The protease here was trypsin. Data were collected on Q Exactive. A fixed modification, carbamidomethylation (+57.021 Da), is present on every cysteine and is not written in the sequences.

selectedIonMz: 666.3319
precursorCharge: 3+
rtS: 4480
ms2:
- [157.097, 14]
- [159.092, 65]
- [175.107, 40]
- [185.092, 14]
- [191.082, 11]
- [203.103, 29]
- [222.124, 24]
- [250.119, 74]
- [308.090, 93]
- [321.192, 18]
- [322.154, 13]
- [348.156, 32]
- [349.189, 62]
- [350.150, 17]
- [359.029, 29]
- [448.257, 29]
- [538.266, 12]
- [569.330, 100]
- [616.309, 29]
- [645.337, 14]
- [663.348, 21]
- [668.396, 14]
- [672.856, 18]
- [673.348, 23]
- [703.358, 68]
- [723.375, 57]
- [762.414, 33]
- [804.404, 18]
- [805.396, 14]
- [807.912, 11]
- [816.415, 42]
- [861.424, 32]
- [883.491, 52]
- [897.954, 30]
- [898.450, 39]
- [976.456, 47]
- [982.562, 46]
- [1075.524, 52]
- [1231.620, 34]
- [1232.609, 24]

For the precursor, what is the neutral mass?
1995.974 Da = 3 × (m/z − 1.00728).

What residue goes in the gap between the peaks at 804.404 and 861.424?
They sit 57.020 apart, and that matches glycine (G) (residue mass 57.021).

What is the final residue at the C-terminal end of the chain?
Lysine [K].

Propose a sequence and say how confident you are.
#1 TTYWTLGVVDGTPCGNKK	99%

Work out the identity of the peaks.
y6 703.358
W immonium 159.092
y14(2+) 723.375
y10 1075.524
y9 976.456
y15(2+) 816.415
a2 175.107
y16(2+) iso1 898.450
y12 1231.620
y8 861.424
b3-H2O 348.156
y16(2+) 897.954
y12(2+) 616.309
b2 203.103
y13(2+) 672.856
y7 804.404
internal YW 350.150
b7-H2O 805.396
b2-H2O 185.092
internal GV 157.097
internal YW-CO 322.154
y10(2+) 538.266
y15-NH3(2+) 807.912

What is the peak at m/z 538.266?
What appears at m/z 538.266 is y10(2+), namely the last 10 residues (VDGTPCGNKK), charge 2+.

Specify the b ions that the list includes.
b2.

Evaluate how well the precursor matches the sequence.
The theoretical m/z is 666.3314, which gives an error of +0.7 ppm.